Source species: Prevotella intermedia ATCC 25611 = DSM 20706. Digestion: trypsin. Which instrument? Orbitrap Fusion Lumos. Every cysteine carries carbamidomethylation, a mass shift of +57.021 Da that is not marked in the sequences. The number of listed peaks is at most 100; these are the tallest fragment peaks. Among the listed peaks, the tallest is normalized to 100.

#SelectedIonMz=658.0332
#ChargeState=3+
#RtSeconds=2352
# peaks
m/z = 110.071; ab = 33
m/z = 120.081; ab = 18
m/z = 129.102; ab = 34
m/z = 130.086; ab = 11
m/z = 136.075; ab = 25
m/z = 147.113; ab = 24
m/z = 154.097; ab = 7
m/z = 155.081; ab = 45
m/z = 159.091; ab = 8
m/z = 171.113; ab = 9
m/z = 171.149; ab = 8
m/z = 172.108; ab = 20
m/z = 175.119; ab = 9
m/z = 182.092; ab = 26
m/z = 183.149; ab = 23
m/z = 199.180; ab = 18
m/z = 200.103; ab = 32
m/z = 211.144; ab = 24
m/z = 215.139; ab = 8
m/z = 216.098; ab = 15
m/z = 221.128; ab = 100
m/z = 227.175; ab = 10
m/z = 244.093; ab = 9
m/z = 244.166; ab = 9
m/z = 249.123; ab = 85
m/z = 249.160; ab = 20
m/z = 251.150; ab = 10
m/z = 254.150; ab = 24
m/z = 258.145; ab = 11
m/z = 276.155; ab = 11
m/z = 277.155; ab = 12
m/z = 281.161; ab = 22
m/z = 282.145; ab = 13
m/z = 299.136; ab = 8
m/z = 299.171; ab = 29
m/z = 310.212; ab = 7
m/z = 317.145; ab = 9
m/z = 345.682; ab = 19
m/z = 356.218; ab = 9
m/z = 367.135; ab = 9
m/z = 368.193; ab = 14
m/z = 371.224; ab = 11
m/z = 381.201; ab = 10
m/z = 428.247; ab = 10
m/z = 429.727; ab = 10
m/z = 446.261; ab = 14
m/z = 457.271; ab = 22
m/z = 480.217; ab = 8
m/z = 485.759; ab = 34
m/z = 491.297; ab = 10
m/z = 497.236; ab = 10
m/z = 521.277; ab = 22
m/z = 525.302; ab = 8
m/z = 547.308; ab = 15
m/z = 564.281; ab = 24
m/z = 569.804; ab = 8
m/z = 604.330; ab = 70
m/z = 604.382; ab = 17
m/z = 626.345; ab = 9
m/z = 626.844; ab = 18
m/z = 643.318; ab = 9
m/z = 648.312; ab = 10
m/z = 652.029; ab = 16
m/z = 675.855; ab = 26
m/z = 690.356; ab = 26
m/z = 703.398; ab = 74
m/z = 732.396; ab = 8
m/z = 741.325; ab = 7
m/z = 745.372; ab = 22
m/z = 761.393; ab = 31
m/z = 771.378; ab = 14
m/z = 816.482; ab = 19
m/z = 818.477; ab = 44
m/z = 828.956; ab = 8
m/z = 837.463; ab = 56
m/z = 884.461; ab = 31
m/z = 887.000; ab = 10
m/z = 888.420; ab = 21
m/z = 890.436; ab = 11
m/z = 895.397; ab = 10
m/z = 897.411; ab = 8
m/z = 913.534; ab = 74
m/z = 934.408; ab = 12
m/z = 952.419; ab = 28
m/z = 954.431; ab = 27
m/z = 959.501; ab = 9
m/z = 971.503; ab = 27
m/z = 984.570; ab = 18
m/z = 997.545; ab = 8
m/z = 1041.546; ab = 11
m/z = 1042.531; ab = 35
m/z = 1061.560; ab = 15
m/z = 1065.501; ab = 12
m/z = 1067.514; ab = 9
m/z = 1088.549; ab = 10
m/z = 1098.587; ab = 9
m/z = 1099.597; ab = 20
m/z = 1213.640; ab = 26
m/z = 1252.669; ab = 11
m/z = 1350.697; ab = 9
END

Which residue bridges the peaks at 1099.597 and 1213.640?
Measured gap 114.043 versus residue mass 114.043: a match to asparagine (N).

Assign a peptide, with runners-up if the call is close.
{"QAVPLLHNDAPIVGTGLEK": 0.99}

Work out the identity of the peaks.
110.07 (imm(H)) | 129.10 (y1-H2O) | 130.09 (y1-NH3) | 147.11 (y1) | 171.11 (internal AV) | 172.11 (a2) | 182.09 (b2-H2O) | 183.15 (internal PL-CO) | 199.18 (internal LL-CO) | 200.10 (b2) | 211.14 (internal PL) | 216.10 (internal GTG) | 227.18 (internal LL) | 251.15 (internal LH) | 258.15 (y2-H2O) | 276.16 (y2) | 281.16 (b3-H2O) | 282.15 (b3-NH3) | 299.17 (b3) | 310.21 (internal VPL) | 367.14 (internal HND) | 371.22 (y3-H2O) | 428.25 (y4-H2O) | 446.26 (y4) | 457.27 (y9^2+) | 480.22 (internal LHND) | 485.76 (b9-H2O^2+) | 491.30 (b5-H2O) | 521.28 (b10-H2O^2+) | 525.30 (internal PIVGTG) | 547.31 (y5) | 569.80 (b11-H2O^2+) | 604.33 (y6) | 604.38 (b6-H2O) | 626.35 (b12-H2O^2+) | 652.03 (precursor-H2O^3+) | 675.86 (y13^2+) | 690.36 (internal PLLHND) | 703.40 (y7) | 732.40 (y14^2+) | 816.48 (y8) | 828.96 (y16-NH3^2+) | 837.46 (y16^2+) | 887.00 (y17^2+) | 913.53 (y9) | 984.57 (y10) | 1041.55 (b10-H2O) | 1042.53 (b10-NH3) | 1099.60 (y11) | 1213.64 (y12) | 1252.67 (b12-NH3) | 1350.70 (y13)

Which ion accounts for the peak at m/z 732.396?
The peak at m/z 732.396 is the ion y14^2+, which here means the last 14 residues (LHNDAPIVGTGLEK), charge 2+.

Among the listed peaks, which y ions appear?
y1, y2, y4, y5, y6, y7, y8, y9, y10, y11, y12, y13, y14, y16 and y17.